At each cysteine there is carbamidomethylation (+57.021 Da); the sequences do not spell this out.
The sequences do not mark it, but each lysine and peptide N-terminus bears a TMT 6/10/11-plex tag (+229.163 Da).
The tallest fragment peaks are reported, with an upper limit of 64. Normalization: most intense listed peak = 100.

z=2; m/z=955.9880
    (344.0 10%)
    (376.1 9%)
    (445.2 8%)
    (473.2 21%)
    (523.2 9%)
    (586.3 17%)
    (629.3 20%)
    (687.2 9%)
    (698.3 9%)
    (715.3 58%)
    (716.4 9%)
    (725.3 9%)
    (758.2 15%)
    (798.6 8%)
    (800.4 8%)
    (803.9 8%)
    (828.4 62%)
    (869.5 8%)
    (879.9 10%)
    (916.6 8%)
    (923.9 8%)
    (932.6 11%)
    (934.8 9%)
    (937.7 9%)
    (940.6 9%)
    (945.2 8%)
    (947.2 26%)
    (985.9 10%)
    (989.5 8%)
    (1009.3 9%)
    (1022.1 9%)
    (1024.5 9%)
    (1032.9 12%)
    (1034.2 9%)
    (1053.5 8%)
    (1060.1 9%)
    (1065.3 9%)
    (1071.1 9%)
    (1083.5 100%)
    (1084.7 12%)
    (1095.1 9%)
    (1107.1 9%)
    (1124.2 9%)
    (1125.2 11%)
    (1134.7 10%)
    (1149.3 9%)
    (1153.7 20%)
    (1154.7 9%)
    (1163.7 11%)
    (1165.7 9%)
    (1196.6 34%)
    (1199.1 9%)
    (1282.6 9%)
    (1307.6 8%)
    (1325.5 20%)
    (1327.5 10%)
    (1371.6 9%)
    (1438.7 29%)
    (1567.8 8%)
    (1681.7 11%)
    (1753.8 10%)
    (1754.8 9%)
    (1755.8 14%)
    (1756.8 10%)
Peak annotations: 344.0: b1+; 445.2: a2+; 473.2: b2+; 586.3: b3+; 629.3: y5+; 698.3: b4-NH3+; 715.3: b4+; 716.4: b4+ isotope; 758.2: y6+; 800.4: a5+; 828.4: b5+; 947.2: parent-H2O++; 1024.5: b7+; 1083.5: y9+; 1084.7: y9+ isotope; 1153.7: b8+; 1154.7: b8+ isotope; 1196.6: y10+; 1282.6: b9+; 1307.6: y11-H2O+; 1325.5: y11+; 1438.7: y12+; 1567.8: y13+
Proposed peptides:
* NELEIPVEEYSFGR, probability 0.99
Molecular formula: C83[13C]4H132N19[15N]O28
Precursor mass error: -0.5 ppm
Cleavages seen: 8 of 13
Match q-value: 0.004
Source protein: Unconventional myosin-Ib (MYO1B, O43795)
Position in protein: 669-682
Organism: Homo sapiens

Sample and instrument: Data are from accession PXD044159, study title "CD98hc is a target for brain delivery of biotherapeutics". The origin of the sample is Homo sapiens. The enzyme used for digestion was trypsin. MS instrument: Orbitrap Fusion | fragmentation: CID. Fragment tolerance: 0.5 m/z.